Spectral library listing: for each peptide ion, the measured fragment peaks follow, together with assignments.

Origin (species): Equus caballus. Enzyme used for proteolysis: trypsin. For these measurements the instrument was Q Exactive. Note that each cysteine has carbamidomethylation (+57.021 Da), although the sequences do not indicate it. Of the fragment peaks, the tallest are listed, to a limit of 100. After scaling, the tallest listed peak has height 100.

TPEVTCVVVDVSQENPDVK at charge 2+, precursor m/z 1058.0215
1) 102.056: 32 [Imm-E]
2) 129.103: 13 [y1-H2O]
3) 130.087: 6 [y1-NH3]
4) 133.043: 5 [Imm-C(cam)]
5) 138.055: 6
6) 147.113: 16 [y1]
7) 153.103: 4
8) 171.113: 30 [a2]
9) 181.098: 6 [b2-H2O]
10) 183.113: 6 [internal-VT-H2O]
11) 199.108: 67 [b2]
12) 199.144: 5 [internal-VV]
13) 201.124: 11 [internal-VT]
14) 211.108: 4 [internal-EV-H2O]
15) 212.103: 8 [internal-NP]
16) 213.087: 27 [internal-PD]
17) 215.104: 5 [internal-VD]
18) 216.098: 11 [internal-SQ]
19) 227.103: 56 [internal-PE]
20) 229.119: 5 [internal-EV]
21) 232.112: 7 [internal-CV-CO]
22) 246.182: 39 [y2]
23) 258.110: 4 [internal-QE]
24) 260.107: 9 [internal-CV]
25) 262.086: 13 [internal-TC]
26) 266.114: 5
27) 270.145: 9
28) 282.145: 4
29) 284.125: 4
30) 284.161: 4
31) 298.177: 9
32) 300.156: 5 [a3]
33) 310.105: 5
34) 310.140: 24 [b3-H2O]
35) 312.156: 20 [internal-PDV]
36) 314.172: 8 [internal-VVD]
37) 326.172: 40 [internal-PEV]
38) 327.131: 7 [internal-NPD]
39) 328.151: 100 [b3]
40) 330.166: 4 [internal-EVT]
41) 343.143: 5 [internal-VTC-H2O]
42) 345.141: 7 [internal-SQE]
43) 359.175: 9 [internal-CVV]
44) 361.154: 21 [internal-VTC]
45) 361.209: 7 [y3]
46) 372.153: 5 [internal-QEN]
47) 383.193: 4
48) 399.225: 30 [a4]
49) 409.209: 25 [b4-H2O]
50) 413.241: 5 [internal-VVVD]
51) 426.200: 6 [internal-NPDV]
52) 427.220: 50 [b4]
53) 440.252: 6 [y4-H2O]
54) 446.262: 4
55) 458.262: 65 [y4]
56) 459.184: 7 [internal-SQEN]
57) 460.223: 15 [internal-VTCV]
58) 462.202: 4
59) 492.246: 6
60) 510.257: 19 [b5-H2O]
61) 527.285: 4
62) 528.268: 16 [b5]
63) 545.294: 4
64) 555.279: 6 [y5-NH3]
65) 559.240: 5
66) 559.293: 6
67) 561.269: 6
68) 572.305: 28 [y5]
69) 579.278: 8
70) 587.250: 7 [internal-PEVTC]
71) 595.310: 4
72) 597.288: 6
73) 658.312: 4
74) 660.299: 5 [a6]
75) 670.285: 9 [b6-H2O]
76) 674.320: 5
77) 686.317: 6 [internal-PEVTCV]
78) 688.295: 10 [b6]
79) 696.358: 7
80) 701.347: 16 [y6]
81) 757.376: 4
82) 759.375: 6 [a7]
83) 769.358: 6 [b7-H2O]
84) 770.338: 4
85) 785.385: 6 [y14-H2O++]
86) 787.365: 14 [b7]
87) 812.382: 5 [y7-NH3]
88) 829.406: 7 [y7]
89) 868.427: 4 [b8-H2O]
90) 886.435: 9 [b8]
91) 899.412: 4 [y8-NH3]
92) 916.438: 26 [y8]
93) 1015.507: 16 [y9]
94) 1100.530: 5 [b10]
95) 1130.534: 26 [y10]
96) 1229.604: 22 [y11]
97) 1328.672: 24 [y12]
98) 1427.740: 11 [y13]
99) 1587.768: 8 [y14]
100) 1688.822: 14 [y15]
Confidence: 99%